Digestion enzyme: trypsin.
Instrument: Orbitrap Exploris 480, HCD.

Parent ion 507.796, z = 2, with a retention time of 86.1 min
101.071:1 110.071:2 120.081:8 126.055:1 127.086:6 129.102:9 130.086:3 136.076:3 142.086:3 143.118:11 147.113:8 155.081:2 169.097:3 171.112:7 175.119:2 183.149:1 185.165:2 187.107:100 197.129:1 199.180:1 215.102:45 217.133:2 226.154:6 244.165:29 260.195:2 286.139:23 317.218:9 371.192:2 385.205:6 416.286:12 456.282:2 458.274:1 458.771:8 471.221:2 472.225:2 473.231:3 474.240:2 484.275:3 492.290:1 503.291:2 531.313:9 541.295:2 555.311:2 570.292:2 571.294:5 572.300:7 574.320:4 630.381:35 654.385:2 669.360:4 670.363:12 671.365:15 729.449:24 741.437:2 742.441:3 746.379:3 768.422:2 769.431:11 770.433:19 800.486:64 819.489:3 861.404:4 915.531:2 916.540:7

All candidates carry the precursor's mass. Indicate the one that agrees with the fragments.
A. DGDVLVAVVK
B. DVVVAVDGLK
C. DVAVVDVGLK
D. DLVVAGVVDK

Pick C, DVAVVDVGLK.

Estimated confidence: almost certain
Fragment assignments: 187.11 is a2, 800.49 is y8, 215.10 is b2, 630.38 is y6, 729.45 is y7, 286.14 is b3, 416.29 is y4, 143.12 is internal-VA-CO, 531.31 is y5, 129.10 is y1-H2O, 317.22 is y3, 147.11 is y1, 171.11 is internal-VA, 385.21 is b4, 484.28 is b5, 130.09 is y1-NH3, 260.20 is y2, 371.19 is internal-VDVG, 456.28 is a5